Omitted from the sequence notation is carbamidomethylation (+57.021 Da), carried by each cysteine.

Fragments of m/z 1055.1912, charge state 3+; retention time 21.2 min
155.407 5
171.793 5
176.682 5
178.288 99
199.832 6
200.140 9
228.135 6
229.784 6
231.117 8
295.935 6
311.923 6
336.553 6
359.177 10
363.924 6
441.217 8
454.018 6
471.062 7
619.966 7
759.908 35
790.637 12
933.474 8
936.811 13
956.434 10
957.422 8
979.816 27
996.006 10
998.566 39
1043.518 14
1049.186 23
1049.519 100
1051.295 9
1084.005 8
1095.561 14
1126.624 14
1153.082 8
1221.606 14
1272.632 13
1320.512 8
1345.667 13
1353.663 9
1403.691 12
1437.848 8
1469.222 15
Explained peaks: 998.566: y9, 1126.624: y10 +Q, 759.908: y14^2, 1095.561: y21^2, 1153.082: y22^2 +D, 1221.606: y23^2 +H, 1353.663: y25^2 +YT, 228.135: b2 +QV, 359.177: b3 +M, 441.217: b4-NH3, 956.434: b8-H2O, 957.422: b8-NH3, 200.140: a2, 1049.186: parent-H2O^3, 1049.519: parent-NH3^3, 231.117: internal VM
Possible peptides:
1. QVMVYTHDSIGLGEDGPTHQPVEQVASLR, 90%
Elemental formula: C136H215N39O46S
Calculated monoisotopic mass: 3162.5404 Da
Bonds covered: 9 of 28
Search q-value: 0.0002

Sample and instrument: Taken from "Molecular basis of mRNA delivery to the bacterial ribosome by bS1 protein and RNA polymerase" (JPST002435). Biological source: Escherichia coli. Sample details: fraction: peptide SEC fraction 6. Protease for the digest: trypsin. Instrument used: Orbitrap Fusion Lumos. Fragmentation used: HCD.